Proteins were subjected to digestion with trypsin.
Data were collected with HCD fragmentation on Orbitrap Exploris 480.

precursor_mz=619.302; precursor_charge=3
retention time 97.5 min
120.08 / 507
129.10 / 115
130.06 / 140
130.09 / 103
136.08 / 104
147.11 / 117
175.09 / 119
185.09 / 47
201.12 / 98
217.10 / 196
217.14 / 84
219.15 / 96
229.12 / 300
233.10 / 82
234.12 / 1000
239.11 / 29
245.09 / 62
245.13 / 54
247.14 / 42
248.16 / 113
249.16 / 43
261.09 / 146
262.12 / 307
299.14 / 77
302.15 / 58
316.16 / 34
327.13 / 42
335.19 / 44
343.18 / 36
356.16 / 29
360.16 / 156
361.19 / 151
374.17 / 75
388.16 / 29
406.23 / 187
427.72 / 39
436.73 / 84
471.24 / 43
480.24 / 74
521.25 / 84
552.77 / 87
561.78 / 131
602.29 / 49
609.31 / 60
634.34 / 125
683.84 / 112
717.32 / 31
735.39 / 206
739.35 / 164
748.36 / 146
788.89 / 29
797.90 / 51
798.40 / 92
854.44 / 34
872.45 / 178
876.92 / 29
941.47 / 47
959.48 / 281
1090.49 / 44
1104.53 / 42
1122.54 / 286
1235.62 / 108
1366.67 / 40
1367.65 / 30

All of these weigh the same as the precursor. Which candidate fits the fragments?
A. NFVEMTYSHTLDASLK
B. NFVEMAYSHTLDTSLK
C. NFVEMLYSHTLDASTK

Which one? C, NFVEMLYSHTLDASTK. Ion types: b and y; matched: 8 for A, 8 for B and 20 for C.

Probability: 0.99
Peaks accounted for: 120.08 (imm. F) | 129.10 (y1-H2O) | 130.09 (y1-NH3) | 136.08 (imm. Y) | 147.11 (y1) | 201.12 (internal-VE-CO) | 217.14 (internal-ML-CO) | 219.15 (internal-FV-CO) | 229.12 (internal-VE) | 233.10 (internal-EM-CO) | 234.12 (a2) | 239.11 (internal-HT) | 245.09 (b2-NH3) | 245.13 (internal-ML) | 247.14 (internal-FV) | 248.16 (y2) | 261.09 (internal-EM) | 262.12 (b2) | 335.19 (y3) | 343.18 (b3-H2O) | 356.16 (internal-EML-H2O) | 360.16 (internal-VEM) | 361.19 (b3) | 374.17 (internal-EML) | 388.16 (internal-YSH) | 406.23 (y4) | 427.72 (y8-H2O(2+)) | 436.73 (y8(2+)) | 471.24 (y9-H2O(2+)) | 480.24 (y9(2+)) | 521.25 (y5) | 552.77 (y10-H2O(2+)) | 561.78 (y10(2+)) | 609.31 (y11-H2O(2+)) | 634.34 (y6) | 683.84 (y12(2+)) | 735.39 (y7) | 739.35 (y13-H2O(2+)) | 748.36 (y13(2+)) | 788.89 (y14-H2O(2+)) | 797.90 (y14(2+)) | 798.40 (y14(2+) M+1) | 854.44 (y8-H2O) | 872.45 (y8) | 941.47 (y9-H2O) | 959.48 (y9) | 1104.53 (y10-H2O) | 1122.54 (y10) | 1235.62 (y11) | 1366.67 (y12)